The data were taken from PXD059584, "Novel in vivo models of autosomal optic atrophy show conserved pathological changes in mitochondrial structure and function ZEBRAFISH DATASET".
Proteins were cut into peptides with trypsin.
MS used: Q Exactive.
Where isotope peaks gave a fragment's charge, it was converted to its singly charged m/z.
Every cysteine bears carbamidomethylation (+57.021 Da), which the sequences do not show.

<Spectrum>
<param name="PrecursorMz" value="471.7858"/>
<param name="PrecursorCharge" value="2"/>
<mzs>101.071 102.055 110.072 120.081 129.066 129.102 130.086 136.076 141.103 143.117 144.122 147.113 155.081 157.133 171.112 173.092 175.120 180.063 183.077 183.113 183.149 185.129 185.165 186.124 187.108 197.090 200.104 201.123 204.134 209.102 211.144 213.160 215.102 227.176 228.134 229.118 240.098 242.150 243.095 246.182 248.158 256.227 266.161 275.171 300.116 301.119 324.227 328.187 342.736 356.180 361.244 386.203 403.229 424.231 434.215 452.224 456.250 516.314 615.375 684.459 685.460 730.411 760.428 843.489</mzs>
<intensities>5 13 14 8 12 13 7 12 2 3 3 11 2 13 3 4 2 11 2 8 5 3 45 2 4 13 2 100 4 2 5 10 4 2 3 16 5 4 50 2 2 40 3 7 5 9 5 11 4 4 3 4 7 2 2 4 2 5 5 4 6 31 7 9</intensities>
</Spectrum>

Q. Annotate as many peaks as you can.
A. y1 +K (147.113), y2 +G (204.134), y3 +A (275.171), y4 +Q (403.229), y5 +I (516.314), y7 +DV (730.411), y8 +L (843.489), b2 +VL (213.160), b3 +D (328.187), y1-H2O (129.102), y1-NH3 (130.086), y2-H2O (186.124), y2-NH3 (187.108), y4-NH3 (386.203), a2 (185.165), imm. Q (101.071)

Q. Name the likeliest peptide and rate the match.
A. {"VLDVIQAGK": "99%"}

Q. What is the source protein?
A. DnaJ homolog subfamily C member 8 (dnajc8, Q1ED27), residues 110 to 118.